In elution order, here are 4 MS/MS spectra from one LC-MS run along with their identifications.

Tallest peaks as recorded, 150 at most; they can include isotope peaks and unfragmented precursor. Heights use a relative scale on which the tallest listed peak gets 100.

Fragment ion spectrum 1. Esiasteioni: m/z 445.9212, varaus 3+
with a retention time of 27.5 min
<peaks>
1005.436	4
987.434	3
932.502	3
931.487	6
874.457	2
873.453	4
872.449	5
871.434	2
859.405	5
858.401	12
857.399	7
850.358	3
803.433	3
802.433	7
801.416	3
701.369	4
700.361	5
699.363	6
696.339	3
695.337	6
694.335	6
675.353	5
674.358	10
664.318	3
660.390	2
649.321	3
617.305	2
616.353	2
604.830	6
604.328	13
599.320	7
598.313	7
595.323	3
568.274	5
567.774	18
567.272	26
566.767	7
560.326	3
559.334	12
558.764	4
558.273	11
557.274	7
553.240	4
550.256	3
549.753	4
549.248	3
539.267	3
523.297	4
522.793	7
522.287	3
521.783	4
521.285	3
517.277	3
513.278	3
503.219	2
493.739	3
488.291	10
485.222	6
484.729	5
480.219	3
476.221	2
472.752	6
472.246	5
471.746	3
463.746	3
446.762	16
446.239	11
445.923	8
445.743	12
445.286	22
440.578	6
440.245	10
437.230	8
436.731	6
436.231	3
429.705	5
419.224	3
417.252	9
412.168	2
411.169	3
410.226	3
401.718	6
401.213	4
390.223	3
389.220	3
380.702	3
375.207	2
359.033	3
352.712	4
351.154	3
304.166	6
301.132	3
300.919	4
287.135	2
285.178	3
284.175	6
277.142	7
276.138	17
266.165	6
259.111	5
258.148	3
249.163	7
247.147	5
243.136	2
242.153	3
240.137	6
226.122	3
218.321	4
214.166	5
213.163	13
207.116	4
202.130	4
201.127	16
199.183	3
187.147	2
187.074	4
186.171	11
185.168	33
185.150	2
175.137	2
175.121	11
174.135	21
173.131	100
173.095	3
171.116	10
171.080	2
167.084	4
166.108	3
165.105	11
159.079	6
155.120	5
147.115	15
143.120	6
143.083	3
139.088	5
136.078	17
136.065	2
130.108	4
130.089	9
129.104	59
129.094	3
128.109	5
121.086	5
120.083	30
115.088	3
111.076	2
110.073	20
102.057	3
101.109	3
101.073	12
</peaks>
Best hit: KYIEKDAALER (confidence 90%)
Modifications: none
Bonds covered: 9 of 10
Measured neutral mass: 1334.742 Da
Peak identities: 101.109 a1+, 102.057 E immonium, 136.078 Y immonium, 175.121 y1+, 287.135 y2-NH3+, 304.166 y2+, 380.702 b6-NH3++, 389.220 b6++, 417.252 y3+, 440.245 precursor-NH3+++, 440.578 precursor-NH3+++ iso1, 488.291 y4+, 517.277 b4-NH3+, 522.793 y9++, 523.297 y9++ iso1, 559.334 y5+, 595.323 y10-H2O++, 604.328 y10++, 604.830 y10++ iso1, 674.358 y6+, 931.487 y8+

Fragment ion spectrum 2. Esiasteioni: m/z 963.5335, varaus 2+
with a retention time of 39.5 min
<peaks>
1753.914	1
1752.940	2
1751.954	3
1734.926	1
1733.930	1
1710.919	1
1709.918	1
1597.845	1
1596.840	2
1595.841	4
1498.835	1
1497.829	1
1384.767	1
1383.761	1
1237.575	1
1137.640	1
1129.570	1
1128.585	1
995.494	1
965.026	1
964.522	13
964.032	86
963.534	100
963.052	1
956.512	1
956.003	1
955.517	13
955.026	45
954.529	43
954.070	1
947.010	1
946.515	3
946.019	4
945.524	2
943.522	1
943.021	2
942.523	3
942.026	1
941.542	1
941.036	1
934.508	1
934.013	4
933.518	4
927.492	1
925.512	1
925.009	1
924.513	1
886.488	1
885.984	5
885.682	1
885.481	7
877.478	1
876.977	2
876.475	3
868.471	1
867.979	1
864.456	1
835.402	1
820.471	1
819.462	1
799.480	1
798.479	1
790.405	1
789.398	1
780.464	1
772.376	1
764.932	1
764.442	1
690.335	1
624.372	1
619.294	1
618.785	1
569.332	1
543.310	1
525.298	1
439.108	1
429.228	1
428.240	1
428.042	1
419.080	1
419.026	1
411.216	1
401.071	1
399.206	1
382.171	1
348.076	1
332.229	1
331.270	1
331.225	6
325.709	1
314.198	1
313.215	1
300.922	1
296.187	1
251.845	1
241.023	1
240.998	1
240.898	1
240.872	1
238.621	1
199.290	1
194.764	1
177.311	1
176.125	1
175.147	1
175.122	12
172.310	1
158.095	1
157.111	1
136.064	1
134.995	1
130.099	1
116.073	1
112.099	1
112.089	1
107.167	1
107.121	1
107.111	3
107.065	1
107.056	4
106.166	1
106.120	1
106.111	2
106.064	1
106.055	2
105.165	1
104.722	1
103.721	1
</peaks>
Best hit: VGGANYQVPIEVRPDRR (confidence 90%)
Modifications: none
Bonds covered: 8 of 16
Source protein: Small ribosomal subunit protein uS7 (rpsG, A0A1D2LJ94)
Measured neutral mass: 1925.052 Da
Peak identities: 112.089 R-NH3 immonium, 157.111 y1-H2O+, 158.095 y1-NH3+, 175.122 y1+, 176.125 y1+ iso1, 313.215 y2-H2O+, 314.198 y2-NH3+, 331.225 y2+, 332.229 y2+ iso1, 399.206 b5+, 428.240 y3-H2O+, 429.228 y3-NH3+, 525.298 y4-H2O+, 543.310 y4+, 569.332 y9++, 690.335 b7+, 772.376 b8-NH3+, 780.464 y6-H2O+, 789.398 b8+, 790.405 b8+ iso1, 798.479 y6+, 799.480 y6+ iso1, 876.475 b16++, 876.977 b16++ iso1, 877.478 b16++ iso2, 885.481 y15++, 885.984 y15++ iso1, 886.488 y15++ iso2, 954.529 precursor-H2O++, 955.026 precursor-H2O++ iso1, 963.534 precursor++, 964.032 precursor++ iso1, 1128.585 b11+, 1383.761 b13+, 1384.767 b13+ iso1, 1595.841 b15+, 1596.840 b15+ iso1, 1597.845 b15+ iso2, 1733.930 b16-H2O+, 1734.926 b16-H2O+ iso1, 1751.954 y15-H2O+

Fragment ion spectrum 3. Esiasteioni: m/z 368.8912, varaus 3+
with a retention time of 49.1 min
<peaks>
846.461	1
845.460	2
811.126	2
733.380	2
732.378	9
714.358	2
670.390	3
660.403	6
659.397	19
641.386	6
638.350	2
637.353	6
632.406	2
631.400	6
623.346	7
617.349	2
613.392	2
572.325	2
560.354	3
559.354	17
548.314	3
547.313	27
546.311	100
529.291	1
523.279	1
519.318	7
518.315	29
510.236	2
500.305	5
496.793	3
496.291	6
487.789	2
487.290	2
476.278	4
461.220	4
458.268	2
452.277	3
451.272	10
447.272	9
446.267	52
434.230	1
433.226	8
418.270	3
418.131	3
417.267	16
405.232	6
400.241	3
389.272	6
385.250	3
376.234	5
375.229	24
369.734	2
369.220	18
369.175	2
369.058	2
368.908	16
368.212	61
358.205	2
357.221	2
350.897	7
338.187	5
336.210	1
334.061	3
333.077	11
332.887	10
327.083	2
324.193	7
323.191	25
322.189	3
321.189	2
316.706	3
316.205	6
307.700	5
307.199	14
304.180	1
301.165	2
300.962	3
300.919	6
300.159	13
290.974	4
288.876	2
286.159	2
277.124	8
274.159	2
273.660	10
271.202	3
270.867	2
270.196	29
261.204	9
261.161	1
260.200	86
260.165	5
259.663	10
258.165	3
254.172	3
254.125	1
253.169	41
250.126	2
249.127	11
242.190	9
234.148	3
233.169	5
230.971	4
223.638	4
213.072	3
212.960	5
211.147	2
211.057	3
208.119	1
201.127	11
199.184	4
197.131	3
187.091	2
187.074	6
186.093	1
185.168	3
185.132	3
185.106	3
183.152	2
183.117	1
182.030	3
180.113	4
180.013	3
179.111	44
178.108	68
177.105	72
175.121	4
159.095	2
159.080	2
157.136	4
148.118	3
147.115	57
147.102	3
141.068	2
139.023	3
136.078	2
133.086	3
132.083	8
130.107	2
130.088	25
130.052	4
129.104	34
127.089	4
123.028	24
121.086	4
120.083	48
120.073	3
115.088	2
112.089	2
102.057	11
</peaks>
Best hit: LRFELADIK (confidence 99%)
Modifications: none
Bonds covered: 8 of 8
Measured neutral mass: 1103.652 Da
Peak identities: 102.057 E immonium, 112.089 R-NH3 immonium, 120.083 F immonium, 121.086 F immonium iso1, 127.089 b2-NH3++, 129.104 y1-H2O+, 130.088 y1-NH3+, 130.107 y1-H2O+ iso1, 147.115 y1+, 148.118 y1+ iso1, 157.136 int LA-CO, 159.080 int AD-CO, 185.132 int LA, 187.074 int AD, 223.638 y4++, 242.190 y2-H2O+, 249.127 int FE-CO, 253.169 b2-NH3+, 254.172 b2-NH3+ iso1, 260.200 y2+, 261.204 y2+ iso1, 270.196 b2+, 271.202 b2+ iso1, 273.660 b4++, 274.159 b4++ iso1, 277.124 int FE, 300.159 int LAD, 301.165 int LAD iso1, 304.180 int RF, 357.221 y3-H2O+, 358.205 y3-NH3+, 375.229 y3+, 376.234 y3+ iso1, 389.272 a3+, 400.241 b3-NH3+, 417.267 b3+, 418.270 b3+ iso1, 433.226 int RFE, 434.230 int RFE iso1, 446.267 y4+, 447.272 y4+ iso1, 496.291 y8++, 496.793 y8++ iso1, 518.315 a4+, 519.318 a4+ iso1, 546.311 b4+, 547.313 b4+ iso1, 548.314 b4+ iso2, 559.354 y5+, 560.354 y5+ iso1, 631.400 a5+, 632.406 a5+ iso1, 641.386 b5-H2O+, 659.397 b5+, 660.403 b5+ iso1, 670.390 y6-H2O+, 845.460 b7+, 846.461 b7+ iso1

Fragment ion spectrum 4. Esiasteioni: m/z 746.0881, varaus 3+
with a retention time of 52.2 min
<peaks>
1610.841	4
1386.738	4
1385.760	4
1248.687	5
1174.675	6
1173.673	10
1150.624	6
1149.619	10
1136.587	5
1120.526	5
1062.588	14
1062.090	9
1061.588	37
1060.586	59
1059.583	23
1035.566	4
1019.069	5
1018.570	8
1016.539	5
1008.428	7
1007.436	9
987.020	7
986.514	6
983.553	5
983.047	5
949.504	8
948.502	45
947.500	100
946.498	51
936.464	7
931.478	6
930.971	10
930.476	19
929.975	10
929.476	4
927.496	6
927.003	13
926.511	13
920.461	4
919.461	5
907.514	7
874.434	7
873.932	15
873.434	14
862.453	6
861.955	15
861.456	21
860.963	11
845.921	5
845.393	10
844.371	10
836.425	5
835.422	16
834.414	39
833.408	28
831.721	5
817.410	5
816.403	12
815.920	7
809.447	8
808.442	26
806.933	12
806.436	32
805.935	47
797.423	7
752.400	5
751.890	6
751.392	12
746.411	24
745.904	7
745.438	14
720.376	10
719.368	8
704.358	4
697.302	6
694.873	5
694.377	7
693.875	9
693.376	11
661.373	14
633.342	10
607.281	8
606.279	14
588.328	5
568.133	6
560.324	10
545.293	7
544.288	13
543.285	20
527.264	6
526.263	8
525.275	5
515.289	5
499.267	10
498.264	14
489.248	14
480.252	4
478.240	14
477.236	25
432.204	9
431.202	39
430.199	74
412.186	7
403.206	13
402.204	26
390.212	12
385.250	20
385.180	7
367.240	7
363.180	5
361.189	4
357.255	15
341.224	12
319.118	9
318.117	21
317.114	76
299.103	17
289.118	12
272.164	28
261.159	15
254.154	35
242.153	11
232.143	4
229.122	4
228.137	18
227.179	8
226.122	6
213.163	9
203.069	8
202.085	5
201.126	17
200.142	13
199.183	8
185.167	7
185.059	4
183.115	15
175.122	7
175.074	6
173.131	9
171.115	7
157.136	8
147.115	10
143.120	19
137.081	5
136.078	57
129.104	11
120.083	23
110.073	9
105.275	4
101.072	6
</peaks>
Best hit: ISAILQPQHVNQVFTGIGASR (confidence 99%)
Modifications: none
Bonds covered: 14 of 20
Source protein: 2-dehydro-3-deoxy-phosphogluconate aldolase (dgaF, A0A1D2LSL6)
Measured neutral mass: 2235.242 Da
Peak identities: 101.072 Q immonium, 110.073 H immonium, 120.083 F immonium, 173.131 a2+, 175.122 y1+, 183.115 b2-H2O+, 201.126 b2+, 228.137 int GIG, 242.153 int IGA, 254.154 b3-H2O+, 272.164 b3+, 357.255 a4+, 363.180 int PQH, 367.240 b4-H2O+, 385.250 b4+, 390.212 y4+, 560.324 y6+, 661.373 y7+, 693.376 y13++, 693.875 y13++ iso1, 694.377 y13++ iso2, 694.873 y13++ iso3, 704.358 int PQHVNQ, 797.423 y15-NH3++, 805.935 y15++, 806.436 y15++ iso1, 806.933 y15++ iso2, 808.442 y8+, 809.447 y8+ iso1, 860.963 y16-H2O++, 861.456 y16-NH3++, 861.955 y16-NH3++ iso1, 862.453 y16-NH3++ iso2, 907.514 y9+, 926.511 y17++, 983.047 y18++, 983.553 y18++ iso1, 1018.570 y19++, 1019.069 y19++ iso1, 1035.566 y10+, 1149.619 y11+, 1150.624 y11+ iso1, 1248.687 y12+, 1385.760 y13+

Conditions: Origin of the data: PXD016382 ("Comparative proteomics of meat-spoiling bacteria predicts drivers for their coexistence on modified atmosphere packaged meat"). Experimental condition: material: bacterial cells; medium: meat simulation medium; time: exponential growth phase. Digestion: trypsin. The measurements used Q Exactive HF-X as the mass spectrometer and HCD for fragmentation.